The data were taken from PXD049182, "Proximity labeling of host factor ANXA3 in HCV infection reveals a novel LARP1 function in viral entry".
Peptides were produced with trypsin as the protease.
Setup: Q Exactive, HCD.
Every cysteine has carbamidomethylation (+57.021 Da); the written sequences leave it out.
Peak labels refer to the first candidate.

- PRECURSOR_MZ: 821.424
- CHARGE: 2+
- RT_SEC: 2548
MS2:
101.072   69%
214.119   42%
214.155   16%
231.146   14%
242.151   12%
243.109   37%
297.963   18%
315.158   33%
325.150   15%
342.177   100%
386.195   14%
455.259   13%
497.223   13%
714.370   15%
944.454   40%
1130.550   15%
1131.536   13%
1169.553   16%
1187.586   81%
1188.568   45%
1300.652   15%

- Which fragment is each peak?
  315.158 (y2 +CK(+8)); 386.195 (y3 +A); 714.370 (y6 +SLQ); 944.454 (y8 +TE); 1130.550 (y10 +SV); 1187.586 (y11 +G); 1300.652 (y12 +I); 214.119 (b2 +VN); 342.177 (b3 +Q); 455.259 (b4 +I); 497.223 (y4-NH3); 325.150 (b3-NH3); 214.155 (QI-CO internal); 242.151 (QI internal); 243.109 (NQ internal); 101.072 (Q immonium)

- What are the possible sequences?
  VNQIGSVTESLQACK(+8) (fairly high)